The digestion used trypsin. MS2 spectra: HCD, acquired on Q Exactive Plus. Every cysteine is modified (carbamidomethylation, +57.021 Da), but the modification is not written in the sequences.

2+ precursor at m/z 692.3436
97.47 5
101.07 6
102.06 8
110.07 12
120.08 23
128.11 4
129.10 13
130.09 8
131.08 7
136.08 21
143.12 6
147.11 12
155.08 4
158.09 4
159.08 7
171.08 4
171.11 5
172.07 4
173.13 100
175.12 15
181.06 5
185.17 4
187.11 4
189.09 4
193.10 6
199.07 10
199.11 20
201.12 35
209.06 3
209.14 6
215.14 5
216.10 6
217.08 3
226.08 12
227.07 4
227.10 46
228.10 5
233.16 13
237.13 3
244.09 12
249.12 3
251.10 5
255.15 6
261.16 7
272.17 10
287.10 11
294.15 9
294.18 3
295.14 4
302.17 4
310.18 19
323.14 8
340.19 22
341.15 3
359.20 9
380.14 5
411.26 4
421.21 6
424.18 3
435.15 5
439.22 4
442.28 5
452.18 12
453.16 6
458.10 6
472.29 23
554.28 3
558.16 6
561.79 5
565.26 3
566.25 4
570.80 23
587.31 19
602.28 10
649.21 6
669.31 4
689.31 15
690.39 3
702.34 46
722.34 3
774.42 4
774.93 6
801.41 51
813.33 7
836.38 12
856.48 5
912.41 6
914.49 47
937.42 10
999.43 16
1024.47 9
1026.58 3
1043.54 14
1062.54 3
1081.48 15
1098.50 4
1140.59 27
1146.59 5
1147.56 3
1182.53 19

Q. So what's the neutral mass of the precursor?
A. 1382.673 Da, calculated as (m/z − 1.00728) × 2.

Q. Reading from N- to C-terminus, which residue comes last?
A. Arginine, i.e. R.

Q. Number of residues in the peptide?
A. The peptide has 12 residues.

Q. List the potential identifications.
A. ENPELVDDLSPR (99%)

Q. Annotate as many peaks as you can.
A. y7 at 801.41, y8 at 914.49, y6 at 702.34, y10 at 1140.59, y4 at 472.29, y10++ at 570.80, internal-PEL at 340.19, y5 at 587.31, y1 at 175.12, y9 at 1043.54, b2-H2O at 226.08, b4-H2O at 452.18, b2 at 244.09, y2 at 272.17, y3 at 359.20, b3-H2O at 323.14, a1 at 102.06, y2-NH3 at 255.15, b4-NH3 at 453.16, a2 at 216.10, y10-H2O++ at 561.79, y1-NH3 at 158.09, internal-PELVDD at 669.31, b2-NH3 at 227.07, b5-NH3 at 566.25, b3 at 341.15, internal-PELVD at 554.28, b5-H2O at 565.26

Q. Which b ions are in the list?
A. b2 and b3.

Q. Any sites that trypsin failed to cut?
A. Count: 0.

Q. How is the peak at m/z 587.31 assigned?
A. The m/z 587.31 peak is y5, meaning the last 5 residues (DLSPR), charge 1+.